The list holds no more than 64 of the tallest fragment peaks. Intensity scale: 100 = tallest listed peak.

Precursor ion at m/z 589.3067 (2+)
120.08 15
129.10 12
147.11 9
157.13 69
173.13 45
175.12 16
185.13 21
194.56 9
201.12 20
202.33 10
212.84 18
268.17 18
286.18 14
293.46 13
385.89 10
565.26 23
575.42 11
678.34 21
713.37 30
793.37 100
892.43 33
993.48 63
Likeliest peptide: AITVDIESSSR
Reliability: 0.99
Chemical formula: C48H84N14O20
Share of listed intensity explained: 76%
Backbone bonds with an ion: 6 of 10
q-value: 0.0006
Measured neutral mass: 1176.599 Da
Order not shown by the fragments: A1-I2, E7-S10
Explained peaks: {"175.12": "y1", "565.26": "y5", "678.34": "y6", "793.37": "y7", "892.43": "y8", "993.48": "y9", "185.13": "b2", "286.18": "b3", "268.17": "b3-H2O", "157.13": "a2", "173.13": "internal TV-CO", "201.12": "internal TV"}

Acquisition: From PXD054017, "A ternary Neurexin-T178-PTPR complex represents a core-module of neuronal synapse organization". The study's record names Mus musculus and Rattus norvegicus. Experimental condition: genotype: T178B knockdown (shRNA); treatment: affinity purification with anti-PTPRS; method: Q Exactive HF-X, HCD top25. The proteins were cleaved with trypsin.